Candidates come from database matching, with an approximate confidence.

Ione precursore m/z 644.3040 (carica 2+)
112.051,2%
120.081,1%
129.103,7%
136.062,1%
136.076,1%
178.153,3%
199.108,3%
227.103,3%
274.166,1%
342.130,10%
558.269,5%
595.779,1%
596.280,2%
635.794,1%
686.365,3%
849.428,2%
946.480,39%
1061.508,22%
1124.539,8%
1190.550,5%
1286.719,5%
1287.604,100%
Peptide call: PEDPYKGYRY [99%]
PTMs: none | Monoisotopic mass: 1286.5932 Da | Error: +0.2 ppm | Cleavages seen: 6 of 9 | From protein: Acetyl-CoA carboxylase 1 (ACACA, Q13085) | Position in protein: 1741-1750 | Measured neutral mass: 1286.593 Da | Order not fixed by the main ion series: G7-Y10
What each peak is: 1287.604: parent; 946.480: y7; 1061.508: y8; 342.130: b3; 1190.550: y9; 558.269: y4; 199.108: a2; 227.103: b2; 686.365: y5; 849.428: y6; 635.794: parent-NH3(2+); 595.779: y9(2+); 136.076: Imm-Y

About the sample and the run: Species: Homo sapiens. Sample conditions: strain: HCT116; material: colon cancer cells. These peptides were analyzed without prior protease digestion. Instrument for these spectra: Orbitrap Fusion Lumos.